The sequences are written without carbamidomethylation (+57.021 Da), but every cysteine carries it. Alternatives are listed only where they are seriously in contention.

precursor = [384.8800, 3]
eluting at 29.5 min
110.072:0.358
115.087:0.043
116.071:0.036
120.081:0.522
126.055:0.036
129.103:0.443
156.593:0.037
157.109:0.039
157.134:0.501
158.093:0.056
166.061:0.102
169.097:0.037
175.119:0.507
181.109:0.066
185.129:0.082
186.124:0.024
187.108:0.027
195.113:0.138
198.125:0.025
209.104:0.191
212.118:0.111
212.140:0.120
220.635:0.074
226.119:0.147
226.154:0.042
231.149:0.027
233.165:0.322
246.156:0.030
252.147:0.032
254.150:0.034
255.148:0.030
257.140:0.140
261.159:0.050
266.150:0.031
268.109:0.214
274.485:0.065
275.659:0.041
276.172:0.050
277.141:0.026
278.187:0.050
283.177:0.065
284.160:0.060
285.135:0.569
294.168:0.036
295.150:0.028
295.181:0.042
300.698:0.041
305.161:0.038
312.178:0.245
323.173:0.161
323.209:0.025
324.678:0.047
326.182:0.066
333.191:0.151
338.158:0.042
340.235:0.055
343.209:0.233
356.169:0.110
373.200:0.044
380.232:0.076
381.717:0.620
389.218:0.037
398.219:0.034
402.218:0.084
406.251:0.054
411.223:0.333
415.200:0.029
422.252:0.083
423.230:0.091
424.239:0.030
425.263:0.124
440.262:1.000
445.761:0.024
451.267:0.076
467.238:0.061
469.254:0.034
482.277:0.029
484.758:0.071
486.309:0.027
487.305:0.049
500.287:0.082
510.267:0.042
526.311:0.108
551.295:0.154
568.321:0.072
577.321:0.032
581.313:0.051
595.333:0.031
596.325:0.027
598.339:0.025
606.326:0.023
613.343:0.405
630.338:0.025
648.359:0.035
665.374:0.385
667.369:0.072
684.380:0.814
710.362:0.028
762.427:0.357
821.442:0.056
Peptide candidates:
1) ALFHASTLHR (99%)
Formula: C52H81N17O13; Calculated mass: 1151.6200 Da; Protein match: Eukaryotic translation initiation factor 3 subunit A (EIF3A, Q14152); Taxon: Homo sapiens; Stretches of unproven order: A1-L2
Fragment annotation: H immonium (110.072), F immonium (120.081), y2^2+ (156.593), y1-18 (157.109), a2 (157.134), y1-17 (158.093), y1 (175.119), b2 (185.129), y4-17^2+ (255.148), y7^3+ (274.485), y2-18 (294.168), y2-17 (295.150), b6-18^2+ (305.161), y2 (312.178), internal LFH (398.219), y7-18^2+ (402.218), y7^2+ (411.223), y3 (425.263), b4 (469.254), y8^2+ (484.758), y4 (526.311), y5-18 (595.333), y5 (613.343), y6 (684.380), b7-18 (710.362), y7 (821.442)

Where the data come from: The material is from Homo sapiens. Note that fragmentation was by HCD.